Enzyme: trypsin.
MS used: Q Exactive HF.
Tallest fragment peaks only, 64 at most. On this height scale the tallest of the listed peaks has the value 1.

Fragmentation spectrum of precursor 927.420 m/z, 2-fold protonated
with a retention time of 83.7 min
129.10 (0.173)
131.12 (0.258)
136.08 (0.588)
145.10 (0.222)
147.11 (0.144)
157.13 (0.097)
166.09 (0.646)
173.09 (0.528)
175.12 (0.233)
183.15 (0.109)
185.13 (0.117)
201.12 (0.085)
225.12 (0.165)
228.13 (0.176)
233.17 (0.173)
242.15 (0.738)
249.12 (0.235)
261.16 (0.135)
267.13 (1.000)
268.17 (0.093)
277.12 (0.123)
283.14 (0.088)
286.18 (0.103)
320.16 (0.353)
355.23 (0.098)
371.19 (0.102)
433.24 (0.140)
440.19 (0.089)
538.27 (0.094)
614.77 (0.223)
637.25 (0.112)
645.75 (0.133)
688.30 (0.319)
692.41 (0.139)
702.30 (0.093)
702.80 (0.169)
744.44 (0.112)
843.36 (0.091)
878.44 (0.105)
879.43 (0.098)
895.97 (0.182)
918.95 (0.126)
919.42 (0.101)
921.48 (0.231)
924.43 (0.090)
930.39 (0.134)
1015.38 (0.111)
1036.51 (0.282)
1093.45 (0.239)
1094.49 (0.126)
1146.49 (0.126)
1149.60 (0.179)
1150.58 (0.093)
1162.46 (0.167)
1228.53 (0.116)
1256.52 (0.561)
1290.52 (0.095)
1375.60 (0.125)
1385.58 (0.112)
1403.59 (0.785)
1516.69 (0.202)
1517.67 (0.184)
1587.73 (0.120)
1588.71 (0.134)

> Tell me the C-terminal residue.
F (phenylalanine).

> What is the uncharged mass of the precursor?
The value is 1852.825 Da, the product of (m/z − 1.00728) and 2.

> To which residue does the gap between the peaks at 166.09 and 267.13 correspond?
The separation is 101.04, consistent with threonine (T) at residue mass 101.05.

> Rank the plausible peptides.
{"LQEGYDHSYYFIATF": "99%"}

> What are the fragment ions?
166.09 y(1); 267.13 y(2); 242.15 b(2); 371.19 b(3); 843.36 b(7); 930.39 b(8); 1093.45 b(9); 1256.52 b(10); 1403.59 b(11); 702.30 b(11)^2; 1516.69 b(12); 1587.73 b(13); 249.12 y(2)-H2O; 320.16 y(3)-H2O; 433.24 y(4)-H2O; 225.12 b(2)-NH3; 688.30 b(6)-H2O; 1385.58 b(11)-H2O; 1228.53 a(10); 1375.60 a(11); 145.10 int. AT-CO; 157.13 int. IA-CO; 173.09 int. AT; 185.13 int. IA; 233.17 int. FI-CO; 261.16 int. FI; 268.17 int. IAT-H2O; 286.18 int. IAT; 136.08 Imm-Y

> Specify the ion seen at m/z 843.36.
m/z 843.36: b(7), the first 7 residues (LQEGYDH), charge 1+.

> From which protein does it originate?
S-formylglutathione hydrolase (ESD, Q08E20), residues 254 to 268.